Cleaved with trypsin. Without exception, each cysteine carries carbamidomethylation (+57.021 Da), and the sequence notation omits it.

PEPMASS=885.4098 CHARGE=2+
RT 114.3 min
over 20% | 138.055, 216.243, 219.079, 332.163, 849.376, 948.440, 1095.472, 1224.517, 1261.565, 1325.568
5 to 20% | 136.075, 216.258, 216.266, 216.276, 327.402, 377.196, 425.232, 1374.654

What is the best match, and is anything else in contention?
AM(ox)LLTEM(ox)VDEEVAMR - 99%

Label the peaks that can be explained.
mz,ion
219.08,b2
332.16,b3
377.20,y3
849.38,y7
948.44,y8
1095.47,y9
1224.52,y10
1261.57,y11-CH4SO
1325.57,y11
1374.65,y12-CH4SO

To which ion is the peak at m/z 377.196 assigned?
m/z 377.196 is labelled y3, which refers to the last 3 residues (AMR), charge 1+.

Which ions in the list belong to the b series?
b2 and b3.